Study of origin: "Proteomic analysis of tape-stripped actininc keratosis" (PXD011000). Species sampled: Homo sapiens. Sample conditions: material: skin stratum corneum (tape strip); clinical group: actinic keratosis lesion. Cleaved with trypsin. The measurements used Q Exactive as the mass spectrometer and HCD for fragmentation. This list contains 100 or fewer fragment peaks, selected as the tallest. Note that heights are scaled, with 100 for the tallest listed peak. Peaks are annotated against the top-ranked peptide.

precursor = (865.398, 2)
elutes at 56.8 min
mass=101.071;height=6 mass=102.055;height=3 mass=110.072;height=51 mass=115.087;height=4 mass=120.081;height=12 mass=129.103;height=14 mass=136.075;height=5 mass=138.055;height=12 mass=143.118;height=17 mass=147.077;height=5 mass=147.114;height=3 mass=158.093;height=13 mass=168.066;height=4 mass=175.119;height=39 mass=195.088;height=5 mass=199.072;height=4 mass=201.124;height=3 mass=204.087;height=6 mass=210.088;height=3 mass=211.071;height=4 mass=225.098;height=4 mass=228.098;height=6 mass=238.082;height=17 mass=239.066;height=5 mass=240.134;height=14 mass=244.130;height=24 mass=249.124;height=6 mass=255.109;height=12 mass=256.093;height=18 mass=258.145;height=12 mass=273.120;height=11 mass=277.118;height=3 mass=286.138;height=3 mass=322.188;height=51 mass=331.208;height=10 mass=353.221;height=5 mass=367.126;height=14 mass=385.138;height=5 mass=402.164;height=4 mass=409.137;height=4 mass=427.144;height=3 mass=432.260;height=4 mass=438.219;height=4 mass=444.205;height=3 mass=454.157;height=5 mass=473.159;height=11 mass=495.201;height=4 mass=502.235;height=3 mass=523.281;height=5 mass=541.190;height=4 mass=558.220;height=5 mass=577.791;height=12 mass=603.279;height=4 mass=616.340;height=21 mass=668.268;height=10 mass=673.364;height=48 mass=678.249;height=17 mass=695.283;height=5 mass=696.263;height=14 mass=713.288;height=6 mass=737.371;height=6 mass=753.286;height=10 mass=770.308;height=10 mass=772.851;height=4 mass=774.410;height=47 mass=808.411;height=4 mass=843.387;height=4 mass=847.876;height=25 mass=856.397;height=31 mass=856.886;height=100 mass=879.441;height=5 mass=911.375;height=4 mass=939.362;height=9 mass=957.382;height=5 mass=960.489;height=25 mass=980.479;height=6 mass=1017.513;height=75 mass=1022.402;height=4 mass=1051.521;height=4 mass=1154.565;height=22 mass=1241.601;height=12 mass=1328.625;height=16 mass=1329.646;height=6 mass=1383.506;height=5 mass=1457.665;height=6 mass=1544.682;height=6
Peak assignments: 101.07 is imm(Q) | 102.06 is imm(E) | 110.07 is imm(H) | 158.09 is a1 | 175.12 is y1 | 195.09 is HG internal | 225.10 is SH internal | 240.13 is TGV-H2O internal | 255.11 is b2-H2O | 256.09 is b2-NH3 | 258.15 is TGV internal | 273.12 is b2 | 286.14 is PST internal | 331.21 is y3 | 385.14 is b3-NH3 | 402.16 is b3 | 432.26 is y4 | 558.22 is b5-H2O | 577.79 is y11^2 | 616.34 is y6 | 673.36 is y7 | 695.28 is b6-H2O | 696.26 is b6-NH3 | 713.29 is b6 | 753.29 is b7-NH3 | 770.31 is b7 | 772.85 is y15^2 | 774.41 is y8 | 856.40 is parent-H2O^2 | 856.89 is parent-NH3^2 | 939.36 is b8-NH3 | 960.49 is y9 | 1017.51 is y10 | 1154.57 is y11 | 1241.60 is y12 | 1328.63 is y13 | 1457.67 is y14
Best hit: (cam)-QSESSHGWTGPSTGVR
Chance of being right: 0.75
Alternative assignments: none close
Measured neutral mass: 1728.781 Da